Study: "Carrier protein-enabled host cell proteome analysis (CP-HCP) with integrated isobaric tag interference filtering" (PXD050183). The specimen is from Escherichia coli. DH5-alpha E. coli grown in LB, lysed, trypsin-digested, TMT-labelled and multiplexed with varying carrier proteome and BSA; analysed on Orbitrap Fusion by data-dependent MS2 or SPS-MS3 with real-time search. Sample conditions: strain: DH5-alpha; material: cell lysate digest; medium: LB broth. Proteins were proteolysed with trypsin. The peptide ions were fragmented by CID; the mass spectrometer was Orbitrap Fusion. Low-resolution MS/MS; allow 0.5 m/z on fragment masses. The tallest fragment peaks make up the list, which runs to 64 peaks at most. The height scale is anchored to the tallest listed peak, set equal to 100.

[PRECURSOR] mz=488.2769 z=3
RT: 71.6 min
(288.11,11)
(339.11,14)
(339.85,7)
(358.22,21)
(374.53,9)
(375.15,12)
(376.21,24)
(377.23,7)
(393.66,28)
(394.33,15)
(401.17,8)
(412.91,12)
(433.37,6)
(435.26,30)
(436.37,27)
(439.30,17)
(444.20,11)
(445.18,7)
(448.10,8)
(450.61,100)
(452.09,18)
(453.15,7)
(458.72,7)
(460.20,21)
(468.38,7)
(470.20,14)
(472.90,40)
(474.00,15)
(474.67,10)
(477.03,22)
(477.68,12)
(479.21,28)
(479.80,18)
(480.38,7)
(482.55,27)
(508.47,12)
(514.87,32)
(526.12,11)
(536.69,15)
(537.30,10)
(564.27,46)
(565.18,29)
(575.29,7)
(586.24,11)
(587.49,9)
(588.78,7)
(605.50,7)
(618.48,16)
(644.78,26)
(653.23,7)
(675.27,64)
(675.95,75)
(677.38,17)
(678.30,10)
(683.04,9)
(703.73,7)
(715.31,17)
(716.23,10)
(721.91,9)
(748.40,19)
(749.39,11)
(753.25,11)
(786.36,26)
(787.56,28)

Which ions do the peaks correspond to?
b6^2+	450.61
y4	564.27
b7^2+	514.87
y3	435.26
b5^2+	393.66
b5	786.36
b9^2+	644.78
y6	748.40
y5	677.38
y7^2+	439.30
b4	715.31
y5^2+	339.11
y2	288.11
y6 isotope	749.39
b3	586.24

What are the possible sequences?
(+229.16)-ENLEAIEFLR
Chance of being right: 0.99